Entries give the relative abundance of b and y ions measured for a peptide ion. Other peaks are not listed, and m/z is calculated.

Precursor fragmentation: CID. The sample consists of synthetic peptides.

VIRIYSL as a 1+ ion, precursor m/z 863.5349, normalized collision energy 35
BEGIN PEAKS
- 369.261 [100.0] b3+
- 732.440 [77.0] b6+
- 645.408 [45.0] b5+
- 651.382 [36.0] y5+
- 482.345 [22.0] b4+
- 764.466 [9.0] y6+
- 382.197 [2.0] y3+
- 495.281 [1.0] y4+
END PEAKS

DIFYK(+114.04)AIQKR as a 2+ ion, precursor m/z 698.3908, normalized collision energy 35
BEGIN PEAKS
- 584.335 [100.0] y8++
- 615.394 [44.0] y5+
- 510.801 [34.0] y7++
- 857.532 [29.0] y6+
- 640.877 [28.0] y9++
- 431.272 [23.0] y3+
- 544.357 [19.0] y4+
- 1020.595 [17.0] y7+
- 376.187 [10.0] b3+
- 303.214 [9.0] y2+
- 429.269 [8.0] y6++
- 965.509 [7.0] b7+
- 1167.663 [7.0] y8+
- 426.716 [4.0] b6++
- 781.388 [4.0] b5+
- 1093.568 [4.0] b8+
- 229.118 [3.0] b2+
- 539.250 [3.0] b4+
- 852.425 [3.0] b6+
- 1221.663 [3.0] b9+
END PEAKS

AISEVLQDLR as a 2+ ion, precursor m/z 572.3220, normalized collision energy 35
BEGIN PEAKS
- 644.373 [100.0] y5+
- 959.516 [94.4] y8+
- 531.289 [87.5] y4+
- 480.261 [59.7] y8++
- 500.271 [56.9] b5+
- 403.230 [48.6] y3+
- 743.441 [41.7] y6+
- 288.203 [34.7] y2+
- 613.356 [33.3] b6+
- 969.525 [26.4] b9+
- 856.441 [23.6] b8+
- 741.414 [22.2] b7+
- 401.203 [19.4] b4+
- 175.119 [18.1] y1+
- 185.128 [15.3] b2+
- 872.484 [13.9] y7+
- 272.160 [9.7] b3+
- 536.803 [8.3] y9++
- 436.745 [6.9] y7++
- 322.690 [2.8] y5++
END PEAKS

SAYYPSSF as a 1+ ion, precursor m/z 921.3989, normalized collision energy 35
BEGIN PEAKS
- 437.203 [100.0] y4+
- 600.266 [29.0] y5+
- 756.320 [19.0] b7+
- 763.330 [11.0] y6+
- 485.203 [5.0] b4+
- 322.140 [4.0] b3+
- 582.256 [4.0] b5+
- 669.288 [3.0] b6+
END PEAKS

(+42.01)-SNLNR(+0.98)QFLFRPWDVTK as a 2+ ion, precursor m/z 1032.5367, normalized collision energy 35
BEGIN PEAKS
- 745.388 [100.0] y6+
- 1436.769 [68.0] y11+
- 1319.686 [57.0] b10+
- 901.489 [53.0] y7+
- 347.229 [52.0] y3+
- 1048.557 [49.0] y8+
- 968.015 [44.0] y15++
- 1016.516 [33.0] b8+
- 357.177 [32.0] b3+
- 903.432 [32.0] b7+
- 1308.710 [30.0] y10+
- 854.452 [28.0] y13++
- 1161.641 [28.0] y9+
- 1816.913 [21.0] b14+
- 859.426 [19.0] b13++
- 1717.844 [19.0] b13+
- 797.430 [17.0] y12++
- 462.256 [16.0] y4+
- 718.888 [16.0] y11++
- 801.912 [15.0] b12++
- 1163.584 [15.0] b9+
- 471.220 [9.0] b4+
- 660.346 [9.0] b10++
- 756.363 [7.0] b6+
- 628.305 [6.0] b5+
- 654.859 [6.0] y10++
- 1602.818 [5.0] b12+
- 959.484 [4.0] b15++
- 1707.897 [4.0] y13+
- 581.324 [3.0] y9++
- 648.335 [2.0] y5+
END PEAKS

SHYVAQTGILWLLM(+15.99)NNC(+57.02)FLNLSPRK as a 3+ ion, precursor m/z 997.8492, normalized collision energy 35
BEGIN PEAKS
- 1384.225 [100.0] y23++
- 1302.693 [54.0] y22++
- 1253.159 [50.0] y21++
- 1217.640 [20.0] y20++
- 388.162 [14.0] b3+
- 961.492 [13.0] y15++
- 1153.611 [13.0] y19++
- 487.230 [8.0] b4+
- 974.578 [7.0] y8+
- 1103.087 [7.0] y18++
- 957.479 [6.0] b9+
- 755.369 [5.0] y12++
- 1074.576 [5.0] y17++
- 686.326 [4.0] b6+
- 787.373 [4.0] b7+
- 827.510 [4.0] y7+
- 844.395 [4.0] b8+
- 868.453 [4.0] y14++
- 929.469 [4.0] b16++
- 1256.642 [4.0] b11+
- 1362.695 [4.0] y11+
- 558.267 [3.0] b5+
- 872.448 [3.0] b15++
- 1070.563 [3.0] b10+
- 1083.019 [3.0] b18++
- 1134.609 [3.0] y9+
- 1139.561 [3.0] b19++
- 1196.583 [3.0] b20++
- 400.267 [2.0] y3+
- 600.383 [2.0] y5+
- 624.830 [2.0] y10++
- 714.426 [2.0] y6+
- 811.911 [2.0] y13++
- 815.427 [2.0] b14++
- 1018.034 [2.0] y16++
- 1248.652 [2.0] y10+
- 1296.641 [2.0] b22++
- 1369.726 [2.0] b12+
- 1423.217 [2.0] b24++
- 1509.730 [2.0] y12+
- 1622.814 [2.0] y13+
- 567.808 [1.0] y9++
- 685.367 [1.0] b12++
- 1009.485 [1.0] b17++
- 1345.167 [1.0] b23++
END PEAKS

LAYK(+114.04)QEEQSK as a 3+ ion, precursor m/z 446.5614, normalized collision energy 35
BEGIN PEAKS
- 577.278 [100.0] y8++
- 612.796 [23.0] y9++
- 620.289 [14.0] y5+
- 185.128 [9.0] b2+
- 491.246 [8.0] y4+
- 495.746 [6.0] y7++
- 424.219 [5.0] b6++
- 359.698 [3.0] b5++
- 234.145 [2.0] y2+
- 295.668 [2.0] b4++
- 348.192 [2.0] b3+
- 362.203 [2.0] y3+
- 374.677 [2.0] y6++
- 590.330 [2.0] b4+
- 748.347 [2.0] y6+
- 596.286 [1.0] b9++
END PEAKS